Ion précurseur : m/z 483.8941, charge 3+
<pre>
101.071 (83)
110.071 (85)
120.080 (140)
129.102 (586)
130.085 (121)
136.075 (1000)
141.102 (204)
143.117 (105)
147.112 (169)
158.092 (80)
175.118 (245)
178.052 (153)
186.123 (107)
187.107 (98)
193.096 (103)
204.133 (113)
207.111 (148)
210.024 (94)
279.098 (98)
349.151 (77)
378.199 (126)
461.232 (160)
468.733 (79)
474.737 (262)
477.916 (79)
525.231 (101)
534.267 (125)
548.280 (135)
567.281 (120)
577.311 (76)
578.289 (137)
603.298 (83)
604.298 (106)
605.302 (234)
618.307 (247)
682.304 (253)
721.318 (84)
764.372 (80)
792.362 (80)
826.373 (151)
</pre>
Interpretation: [Carbamidomethyl]-KAYGGAYDVM[Oxidation]SSK (prob. 0.65) / K[Carbamidomethyl]AYGGAYDVM[Oxidation]SSK (prob. 0.15)
Precursor neutral mass: 1448.660 Da
Fragment annotation, assuming the first:
  136.08 Imm-Y
  129.10 y1-H2O
  682.30 y6
  618.31 y6-CH4SO
  605.30 b6
  147.11 y1
  120.08 b2-H2O++
  534.27 b5
  130.09 y1-NH3
  567.28 y5
  186.12 b1
  349.15 internal-AYGG
  577.31 a6

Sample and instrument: Sample: Mus musculus. Sample details: material: keratinocytes; genotype: Cre-inducible TurboID-MAP3K1 transgenic. Digestion enzyme: trypsin. Peptides were fragmented with HCD and the spectra were recorded on Orbitrap Eclipse.